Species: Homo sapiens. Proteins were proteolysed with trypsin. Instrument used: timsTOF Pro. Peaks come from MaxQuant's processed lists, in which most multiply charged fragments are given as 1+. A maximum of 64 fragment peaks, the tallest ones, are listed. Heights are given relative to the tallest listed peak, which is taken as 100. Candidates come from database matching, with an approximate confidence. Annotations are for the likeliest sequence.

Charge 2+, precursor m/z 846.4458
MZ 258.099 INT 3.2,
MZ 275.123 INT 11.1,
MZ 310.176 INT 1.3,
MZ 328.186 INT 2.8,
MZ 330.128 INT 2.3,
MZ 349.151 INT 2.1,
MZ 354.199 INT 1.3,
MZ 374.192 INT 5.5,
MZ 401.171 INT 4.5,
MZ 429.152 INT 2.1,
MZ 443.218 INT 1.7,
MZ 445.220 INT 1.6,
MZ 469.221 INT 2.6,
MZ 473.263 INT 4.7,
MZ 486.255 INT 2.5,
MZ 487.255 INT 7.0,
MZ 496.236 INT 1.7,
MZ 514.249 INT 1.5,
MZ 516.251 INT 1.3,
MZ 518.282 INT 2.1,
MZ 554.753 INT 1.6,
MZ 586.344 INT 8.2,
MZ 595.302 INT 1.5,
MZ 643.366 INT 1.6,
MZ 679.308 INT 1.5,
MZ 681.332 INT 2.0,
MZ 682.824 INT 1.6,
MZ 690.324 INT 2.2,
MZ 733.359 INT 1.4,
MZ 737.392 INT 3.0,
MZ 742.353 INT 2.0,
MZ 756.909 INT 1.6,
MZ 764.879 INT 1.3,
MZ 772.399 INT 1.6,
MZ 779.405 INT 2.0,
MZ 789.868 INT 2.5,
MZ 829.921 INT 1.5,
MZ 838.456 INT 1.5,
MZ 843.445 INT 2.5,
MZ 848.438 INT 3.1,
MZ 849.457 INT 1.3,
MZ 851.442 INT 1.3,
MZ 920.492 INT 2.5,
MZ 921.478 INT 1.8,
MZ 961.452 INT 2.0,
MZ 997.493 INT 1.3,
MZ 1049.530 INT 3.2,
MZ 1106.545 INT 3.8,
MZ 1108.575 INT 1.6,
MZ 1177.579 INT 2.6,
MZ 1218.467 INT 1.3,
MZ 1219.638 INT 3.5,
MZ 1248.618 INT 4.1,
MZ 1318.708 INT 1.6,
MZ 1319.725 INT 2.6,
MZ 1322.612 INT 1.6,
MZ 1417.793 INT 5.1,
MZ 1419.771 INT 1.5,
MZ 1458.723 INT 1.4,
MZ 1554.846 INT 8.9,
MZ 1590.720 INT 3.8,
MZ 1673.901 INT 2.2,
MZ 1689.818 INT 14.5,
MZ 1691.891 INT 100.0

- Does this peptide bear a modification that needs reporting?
  No reportable modification.

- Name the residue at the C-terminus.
  R, that is, arginine.

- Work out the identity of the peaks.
    849.457 y7
  920.492 y8
  1049.530 y9
  1106.545 y10
  1219.638 y11
  1318.708 y12
  1417.793 y13
  1554.846 y14
  275.123 b2
  374.192 b3
  473.263 b4
  586.344 b5
  643.366 b6
  772.399 b7
  843.445 b8
  1691.891 precursor

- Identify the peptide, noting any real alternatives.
  HHVVLGEALSMETLR
Confidence in the match: secure

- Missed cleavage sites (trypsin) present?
  The peptide contains none.

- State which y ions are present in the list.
  y7, y8, y9, y10, y11, y12, y13 and y14.

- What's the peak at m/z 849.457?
  The m/z 849.457 peak is y7, meaning the last 7 residues (LSMETLR), charge 1+.